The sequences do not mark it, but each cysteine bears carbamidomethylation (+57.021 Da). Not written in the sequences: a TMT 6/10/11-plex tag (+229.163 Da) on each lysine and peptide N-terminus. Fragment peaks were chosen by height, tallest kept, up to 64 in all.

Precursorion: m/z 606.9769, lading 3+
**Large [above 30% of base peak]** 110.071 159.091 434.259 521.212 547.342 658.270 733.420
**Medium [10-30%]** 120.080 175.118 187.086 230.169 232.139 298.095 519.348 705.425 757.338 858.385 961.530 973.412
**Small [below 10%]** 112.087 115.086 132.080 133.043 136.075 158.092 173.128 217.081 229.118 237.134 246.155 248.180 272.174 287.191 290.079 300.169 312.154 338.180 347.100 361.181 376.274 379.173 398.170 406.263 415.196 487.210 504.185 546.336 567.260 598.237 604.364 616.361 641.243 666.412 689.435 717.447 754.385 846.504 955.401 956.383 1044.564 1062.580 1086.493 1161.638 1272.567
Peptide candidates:
1. GFIWLDTVHCEGR [99%]
PTMs: only the fixed ones | Calculated monoisotopic mass: 1817.9086 Da | Precursor error: +0.2 ppm | Cleavages seen: 12 of 12 | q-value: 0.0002
Assigned peaks: 110.071 imm. H, 112.087 imm. R-NH3, 120.080 imm. F, 133.043 imm. C(cam), 158.092 y1-NH3, 159.091 imm. W, 175.118 y1, 217.081 int. DT, 229.118 int. LD, 230.169 intact tag, 232.139 y2, 237.134 int. VH, 272.174 int. IW-CO, 287.191 b1, 290.079 int. CE, 298.095 int. HC, 300.169 int. IW, 338.180 int. TVH, 347.100 int. CEG, 361.181 y3, 379.173 y6 2+, 406.263 a2, 415.196 int. WLD, 434.259 b2, 487.210 y8 2+, 504.185 y4-NH3, 519.348 a3, 521.212 y4, 547.342 b3, 641.243 y5-NH3, 658.270 y5, 705.425 a4, 733.420 b4, 757.338 y6, 846.504 b5, 858.385 y7, 955.401 y8-H2O, 956.383 y8-NH3, 961.530 b6, 973.412 y8, 1044.564 b7-H2O, 1062.580 b7, 1086.493 y9, 1161.638 b8, 1272.567 y10

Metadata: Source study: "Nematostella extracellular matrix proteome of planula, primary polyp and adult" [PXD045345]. Origin (species): Nematostella vectensis. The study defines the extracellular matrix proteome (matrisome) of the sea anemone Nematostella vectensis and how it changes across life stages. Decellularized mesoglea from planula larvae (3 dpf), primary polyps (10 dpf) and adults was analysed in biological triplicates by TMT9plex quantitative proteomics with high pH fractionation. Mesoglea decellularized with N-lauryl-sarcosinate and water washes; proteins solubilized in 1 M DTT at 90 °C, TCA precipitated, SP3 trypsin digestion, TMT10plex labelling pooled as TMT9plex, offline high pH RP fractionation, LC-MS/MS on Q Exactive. Sample details: material: decellularized mesoglea (extracellular matrix). Digestion enzyme: trypsin. Measured on Q Exactive.